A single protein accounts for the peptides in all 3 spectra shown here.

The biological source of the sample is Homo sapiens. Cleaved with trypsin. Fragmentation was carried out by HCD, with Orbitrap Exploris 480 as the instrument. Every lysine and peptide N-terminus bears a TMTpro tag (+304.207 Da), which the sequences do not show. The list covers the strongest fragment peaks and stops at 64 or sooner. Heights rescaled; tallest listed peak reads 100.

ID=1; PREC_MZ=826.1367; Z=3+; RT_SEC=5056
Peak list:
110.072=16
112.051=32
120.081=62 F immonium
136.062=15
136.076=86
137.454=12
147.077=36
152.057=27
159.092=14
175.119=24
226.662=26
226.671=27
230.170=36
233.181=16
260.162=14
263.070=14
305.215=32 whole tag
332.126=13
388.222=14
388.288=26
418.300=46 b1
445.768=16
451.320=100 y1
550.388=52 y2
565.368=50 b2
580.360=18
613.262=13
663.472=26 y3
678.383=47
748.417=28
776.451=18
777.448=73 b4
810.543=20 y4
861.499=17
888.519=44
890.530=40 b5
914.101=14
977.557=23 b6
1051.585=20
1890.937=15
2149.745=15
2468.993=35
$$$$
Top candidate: IFPDLSSNDM[Oxidation]LLFIVK (firm, 99%)

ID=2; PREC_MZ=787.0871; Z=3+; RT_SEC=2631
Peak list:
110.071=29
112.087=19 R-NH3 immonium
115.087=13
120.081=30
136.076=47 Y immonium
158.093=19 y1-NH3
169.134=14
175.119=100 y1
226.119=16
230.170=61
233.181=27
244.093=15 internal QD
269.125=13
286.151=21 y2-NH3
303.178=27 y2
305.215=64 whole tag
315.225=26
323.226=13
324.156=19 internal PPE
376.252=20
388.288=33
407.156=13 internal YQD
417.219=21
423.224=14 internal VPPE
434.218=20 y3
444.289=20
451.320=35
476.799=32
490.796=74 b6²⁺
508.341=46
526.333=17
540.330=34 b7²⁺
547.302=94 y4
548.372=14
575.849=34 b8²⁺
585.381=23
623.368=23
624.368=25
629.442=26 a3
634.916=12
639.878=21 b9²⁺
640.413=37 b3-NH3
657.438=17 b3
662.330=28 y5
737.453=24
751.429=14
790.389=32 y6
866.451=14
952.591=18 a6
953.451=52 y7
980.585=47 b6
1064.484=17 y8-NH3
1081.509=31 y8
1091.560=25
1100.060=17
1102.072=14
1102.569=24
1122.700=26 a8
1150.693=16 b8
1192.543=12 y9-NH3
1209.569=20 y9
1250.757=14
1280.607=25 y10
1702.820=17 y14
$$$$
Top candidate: RPVPPEVAQQYQDIMQR (firm, 99%)

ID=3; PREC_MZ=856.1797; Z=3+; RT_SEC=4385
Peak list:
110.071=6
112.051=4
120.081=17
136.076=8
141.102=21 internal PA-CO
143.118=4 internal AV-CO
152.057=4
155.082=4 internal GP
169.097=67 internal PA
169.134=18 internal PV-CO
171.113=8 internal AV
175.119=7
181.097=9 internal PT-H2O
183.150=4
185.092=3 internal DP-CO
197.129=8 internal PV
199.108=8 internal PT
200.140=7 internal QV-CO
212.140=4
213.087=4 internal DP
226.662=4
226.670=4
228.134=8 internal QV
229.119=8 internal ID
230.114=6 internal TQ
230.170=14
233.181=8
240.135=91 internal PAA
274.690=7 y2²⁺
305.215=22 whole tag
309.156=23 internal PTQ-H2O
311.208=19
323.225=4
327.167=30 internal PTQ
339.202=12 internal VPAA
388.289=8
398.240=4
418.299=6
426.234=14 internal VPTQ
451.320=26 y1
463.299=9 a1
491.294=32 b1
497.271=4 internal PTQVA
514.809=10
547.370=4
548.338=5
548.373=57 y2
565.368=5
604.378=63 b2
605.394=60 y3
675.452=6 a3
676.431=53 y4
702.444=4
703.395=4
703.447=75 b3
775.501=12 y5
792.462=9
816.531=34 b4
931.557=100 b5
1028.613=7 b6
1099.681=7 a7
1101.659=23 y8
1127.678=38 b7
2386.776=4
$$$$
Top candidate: WLVIDPVPAAVPTQVAGPK (firm, 99%)

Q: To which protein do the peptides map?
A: Coiled-coil and C2 domain-containing protein 1A (CC2D1A, Q6P1N0).

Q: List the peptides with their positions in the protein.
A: IFPDLSSNDMLLFIVK (648-663), WLVIDPVPAAVPTQVAGPK (806-824), RPVPPEVAQQYQDIMQR (870-886).

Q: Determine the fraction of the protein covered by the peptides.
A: Together they cover 52 out of 951 residues (5%).